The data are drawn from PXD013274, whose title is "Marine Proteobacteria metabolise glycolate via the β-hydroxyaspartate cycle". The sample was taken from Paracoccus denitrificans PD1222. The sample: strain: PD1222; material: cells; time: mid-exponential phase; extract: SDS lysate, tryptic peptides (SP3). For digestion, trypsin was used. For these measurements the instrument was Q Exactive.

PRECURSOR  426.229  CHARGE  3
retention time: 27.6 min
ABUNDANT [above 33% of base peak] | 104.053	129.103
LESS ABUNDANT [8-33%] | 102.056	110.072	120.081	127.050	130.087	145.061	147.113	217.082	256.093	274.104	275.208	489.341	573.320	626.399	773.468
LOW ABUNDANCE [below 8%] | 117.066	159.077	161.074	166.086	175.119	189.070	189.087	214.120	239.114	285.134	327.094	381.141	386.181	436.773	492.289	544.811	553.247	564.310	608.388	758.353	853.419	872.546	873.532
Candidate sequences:
* MGSEVFHTLKK | very high
Mods: none | Calculated mass: 1275.6645 Da | Matched intensity: 90% | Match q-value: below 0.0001 | Species: Paracoccus denitrificans | Observed mass: 1275.665 Da
Marked peaks: y1 at 147.113; y2 at 275.208; y4 at 489.341; y5 at 626.399; y6 at 773.468; y7(2+) at 436.773; y9(2+) at 544.811; y10(2+) at 573.320; b2 at 189.070; y1-H2O at 129.103; y1-NH3 at 130.087; y5-H2O at 608.388; y8-H2O(2+) at 492.289; y10-H2O(2+) at 564.310; a2 at 161.074; GS-CO internal at 117.066; GS-H2O internal at 127.050; GS internal at 145.061; SE-CO internal at 189.087; SE internal at 217.082; HT internal at 239.114; GSE-H2O internal at 256.093; GSE internal at 274.104; FH internal at 285.134; FHT internal at 386.181; imm E at 102.056; imm M at 104.053; imm H at 110.072; imm F at 120.081